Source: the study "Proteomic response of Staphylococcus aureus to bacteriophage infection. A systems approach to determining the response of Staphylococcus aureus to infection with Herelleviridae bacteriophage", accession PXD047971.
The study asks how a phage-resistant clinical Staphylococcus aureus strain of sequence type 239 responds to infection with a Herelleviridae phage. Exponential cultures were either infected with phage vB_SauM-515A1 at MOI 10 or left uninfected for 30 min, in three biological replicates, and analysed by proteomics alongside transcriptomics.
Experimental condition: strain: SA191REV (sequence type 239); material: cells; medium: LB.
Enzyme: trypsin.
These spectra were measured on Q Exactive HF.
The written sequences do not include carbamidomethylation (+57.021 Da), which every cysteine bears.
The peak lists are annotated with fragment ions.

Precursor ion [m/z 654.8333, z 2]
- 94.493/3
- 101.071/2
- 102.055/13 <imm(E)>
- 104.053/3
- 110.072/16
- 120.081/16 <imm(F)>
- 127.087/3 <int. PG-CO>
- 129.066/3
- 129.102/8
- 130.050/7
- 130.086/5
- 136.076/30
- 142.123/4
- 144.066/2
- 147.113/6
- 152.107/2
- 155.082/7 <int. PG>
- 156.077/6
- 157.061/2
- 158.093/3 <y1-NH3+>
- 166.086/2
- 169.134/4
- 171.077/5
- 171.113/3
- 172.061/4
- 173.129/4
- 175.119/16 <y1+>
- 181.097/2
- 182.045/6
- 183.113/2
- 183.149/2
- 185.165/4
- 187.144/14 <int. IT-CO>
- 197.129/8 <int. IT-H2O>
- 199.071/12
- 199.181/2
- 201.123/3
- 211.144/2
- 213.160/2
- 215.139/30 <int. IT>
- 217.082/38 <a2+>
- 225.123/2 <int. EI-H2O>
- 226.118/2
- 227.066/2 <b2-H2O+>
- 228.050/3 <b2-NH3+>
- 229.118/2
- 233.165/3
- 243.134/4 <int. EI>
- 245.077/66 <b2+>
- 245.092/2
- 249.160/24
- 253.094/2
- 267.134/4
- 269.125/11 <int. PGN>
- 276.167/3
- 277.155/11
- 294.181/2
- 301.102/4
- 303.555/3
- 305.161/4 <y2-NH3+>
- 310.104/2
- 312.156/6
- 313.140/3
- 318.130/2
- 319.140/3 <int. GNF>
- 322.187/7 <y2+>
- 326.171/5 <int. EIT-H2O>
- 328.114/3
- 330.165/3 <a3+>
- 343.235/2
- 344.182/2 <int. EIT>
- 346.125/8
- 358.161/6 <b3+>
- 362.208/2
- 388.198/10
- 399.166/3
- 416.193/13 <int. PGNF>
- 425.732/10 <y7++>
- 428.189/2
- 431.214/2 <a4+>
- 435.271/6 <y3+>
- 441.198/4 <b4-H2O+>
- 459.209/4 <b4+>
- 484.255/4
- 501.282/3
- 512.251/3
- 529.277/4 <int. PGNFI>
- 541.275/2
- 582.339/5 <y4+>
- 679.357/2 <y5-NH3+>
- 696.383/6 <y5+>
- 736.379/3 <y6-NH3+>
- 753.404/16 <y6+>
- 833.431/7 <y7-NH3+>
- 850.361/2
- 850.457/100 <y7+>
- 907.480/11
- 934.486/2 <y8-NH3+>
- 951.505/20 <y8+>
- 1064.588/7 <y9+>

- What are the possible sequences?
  {"N(+0.98)EITPGNFIFR": "98%"}

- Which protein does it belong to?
  Glycine--tRNA ligase (glyQS, P67034), residues 207 to 217.

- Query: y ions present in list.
  y1, y2, y3, y4, y5, y6, y7, y8 and y9.

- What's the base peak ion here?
  It is y7+ at m/z 850.457: the last 7 residues (PGNFIFR), charge 1+.

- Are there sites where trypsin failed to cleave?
  Missed cleavages: none.